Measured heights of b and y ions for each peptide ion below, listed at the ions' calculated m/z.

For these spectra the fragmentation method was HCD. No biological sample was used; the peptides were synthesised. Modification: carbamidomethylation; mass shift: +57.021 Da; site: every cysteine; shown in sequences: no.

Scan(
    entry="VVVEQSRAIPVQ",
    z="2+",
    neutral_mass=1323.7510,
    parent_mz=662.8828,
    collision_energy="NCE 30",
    peakList=[(147.076, 0.61, "y1"), (199.144, 0.32, "b2"), (246.145, 0.10, "y2"), (298.213, 0.06, "b3"), (343.198, 1.00, "y3"), (399.727, 0.02, "b7++"), (427.255, 0.02, "b4"), (435.246, 0.06, "b8++"), (456.282, 0.02, "y4"), (491.788, 0.02, "b9++"), (540.314, 0.04, "b10++"), (683.420, 0.02, "y6"), (770.452, 0.08, "y7"), (798.447, 0.03, "b7"), (869.484, 0.15, "b8"), (898.510, 0.10, "y8"), (982.568, 0.95, "b9"), (1027.553, 0.17, "y9"), (1126.621, 0.24, "y10"), (1178.689, 0.14, "b11")]
)

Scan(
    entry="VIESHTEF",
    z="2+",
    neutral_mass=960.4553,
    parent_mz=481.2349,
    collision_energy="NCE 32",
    peakList=[(166.086, 0.75, "y1"), (213.160, 0.37, "b2"), (533.235, 0.29, "y4"), (620.267, 0.31, "y5"), (749.310, 1.00, "y6"), (862.394, 0.38, "y7")]
)

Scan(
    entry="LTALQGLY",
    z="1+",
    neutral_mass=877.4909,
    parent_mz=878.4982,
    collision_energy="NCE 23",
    peakList=[(182.081, 0.02, "y1"), (286.176, 0.07, "b3"), (352.187, 0.01, "y3"), (399.260, 0.16, "b4"), (480.245, 0.39, "y4"), (527.319, 0.51, "b5"), (584.340, 0.39, "b6"), (593.329, 0.17, "y5"), (664.366, 0.10, "y6"), (697.424, 1.00, "b7"), (765.414, 0.01, "y7")]
)

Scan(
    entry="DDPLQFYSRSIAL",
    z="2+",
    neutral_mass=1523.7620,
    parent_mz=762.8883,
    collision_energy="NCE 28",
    peakList=[(132.102, 0.25, "y1"), (203.139, 0.44, "y2"), (328.114, 0.56, "b3"), (441.198, 0.25, "b4"), (561.764, 0.19, "b9++"), (569.257, 0.25, "b5"), (605.280, 0.12, "b10++"), (646.388, 0.38, "y6"), (647.861, 0.75, "y11++"), (716.325, 0.19, "b6"), (809.452, 0.56, "y7"), (956.520, 1.00, "y8"), (1084.579, 0.62, "y9"), (1197.663, 0.12, "y10"), (1209.553, 0.31, "b10"), (1322.638, 0.38, "b11")]
)

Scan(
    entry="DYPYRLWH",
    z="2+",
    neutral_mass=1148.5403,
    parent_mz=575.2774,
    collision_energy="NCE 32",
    peakList=[(156.077, 0.50, "y1"), (279.098, 0.05, "b2"), (342.156, 0.04, "y2"), (436.232, 0.98, "y6++"), (517.764, 0.17, "y7++"), (611.341, 0.06, "y4"), (695.315, 0.06, "b5"), (774.405, 0.23, "y5"), (808.399, 0.07, "b6"), (871.457, 1.00, "y6"), (994.478, 0.11, "b7")]
)

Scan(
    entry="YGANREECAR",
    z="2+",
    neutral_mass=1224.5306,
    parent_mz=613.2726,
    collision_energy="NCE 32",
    peakList=[(175.119, 1.00, "y1"), (221.092, 0.76, "b2"), (246.156, 0.14, "y2"), (292.129, 0.11, "b3"), (406.187, 0.79, "y3"), (410.690, 0.23, "y6++"), (503.230, 0.09, "y8++"), (531.741, 0.29, "y9++"), (535.229, 0.64, "y4"), (562.273, 0.26, "b5"), (664.272, 0.82, "y5"), (691.316, 0.34, "b6"), (820.358, 0.67, "b7"), (980.389, 0.14, "b8"), (1051.426, 0.45, "b9")]
)

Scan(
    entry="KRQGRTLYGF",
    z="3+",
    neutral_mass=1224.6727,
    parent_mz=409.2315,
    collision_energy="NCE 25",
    peakList=[(166.086, 0.29, "y1"), (223.108, 0.15, "y2"), (420.762, 0.09, "b7++"), (502.293, 0.41, "b8++"), (530.804, 1.00, "b9++")]
)

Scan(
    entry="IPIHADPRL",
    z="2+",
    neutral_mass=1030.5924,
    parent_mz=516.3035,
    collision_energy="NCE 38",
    peakList=[(132.102, 0.05, "y1"), (211.144, 0.08, "b2"), (288.203, 0.01, "y2"), (354.693, 0.08, "y6++"), (385.256, 1.00, "y3"), (411.235, 0.01, "y7++"), (459.761, 0.02, "y8++"), (461.287, 0.02, "b4"), (571.320, 0.03, "y5"), (647.351, 0.06, "b6"), (708.379, 0.09, "y6"), (821.463, 0.04, "y7"), (918.516, 0.02, "y8")]
)

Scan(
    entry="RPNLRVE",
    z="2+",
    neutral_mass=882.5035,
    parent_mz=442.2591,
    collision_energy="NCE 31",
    peakList=[(148.060, 0.21, "y1"), (247.129, 0.12, "y2"), (254.161, 0.15, "b2"), (319.198, 0.58, "b5++"), (364.208, 0.23, "y6++"), (368.204, 0.14, "b3"), (368.732, 0.11, "b6++"), (403.230, 0.03, "y3"), (481.288, 0.22, "b4"), (516.314, 0.09, "y4"), (630.357, 0.16, "y5"), (727.410, 1.00, "y6")]
)

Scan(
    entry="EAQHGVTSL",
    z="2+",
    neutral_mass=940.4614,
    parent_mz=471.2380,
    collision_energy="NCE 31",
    peakList=[(110.071, 0.18, "immonium H"), (132.102, 0.90, "y1"), (201.087, 0.02, "b2"), (219.134, 1.00, "y2"), (320.182, 0.07, "y3"), (329.146, 0.04, "b3"), (466.204, 0.17, "b4"), (523.226, 0.46, "b5"), (613.330, 0.03, "y6"), (622.294, 0.50, "b6"), (723.342, 0.18, "b7"), (810.374, 0.11, "b8")]
)

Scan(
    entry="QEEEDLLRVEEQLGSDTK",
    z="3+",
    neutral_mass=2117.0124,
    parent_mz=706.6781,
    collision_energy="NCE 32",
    peakList=[(147.113, 0.24, "y1"), (248.160, 1.00, "y2"), (258.108, 0.18, "b2"), (363.187, 0.12, "y3"), (387.151, 0.03, "b3"), (450.219, 0.11, "y4"), (507.241, 0.52, "y5"), (620.325, 0.27, "y6"), (631.323, 0.28, "y11++"), (687.865, 0.38, "y12++"), (744.407, 0.45, "y13++"), (748.384, 0.11, "y7"), (801.920, 0.57, "y14++"), (866.442, 0.43, "y15++"), (877.426, 0.16, "y8"), (878.423, 0.07, "b15++"), (930.963, 0.49, "y16++"), (986.461, 0.06, "b17++"), (995.484, 0.13, "y17++"), (1006.469, 0.06, "y9"), (1105.537, 0.07, "y10")]
)

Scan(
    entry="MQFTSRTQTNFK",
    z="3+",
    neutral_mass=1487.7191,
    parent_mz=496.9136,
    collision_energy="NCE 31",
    peakList=[(147.113, 0.17, "y1"), (260.106, 0.16, "b2"), (294.181, 0.09, "y2"), (376.181, 0.02, "b6++"), (408.224, 0.02, "y3"), (491.259, 0.10, "y8++"), (509.272, 0.02, "y4"), (541.783, 0.23, "y9++"), (615.317, 1.00, "y10++"), (679.347, 0.29, "y11++"), (751.356, 0.23, "b6"), (981.511, 0.02, "y8"), (1082.559, 0.02, "y9")]
)

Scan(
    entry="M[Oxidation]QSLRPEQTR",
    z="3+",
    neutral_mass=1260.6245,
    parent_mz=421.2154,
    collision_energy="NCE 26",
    peakList=[(175.119, 0.03, "y1"), (276.101, 0.06, "b2"), (276.167, 0.03, "y2"), (315.664, 0.06, "y5++"), (316.663, 0.02, "b5++"), (393.714, 0.11, "y6++"), (404.225, 0.04, "y3"), (450.257, 0.25, "y7++"), (493.773, 1.00, "y8++"), (557.802, 0.29, "y9++"), (630.321, 0.09, "y5")]
)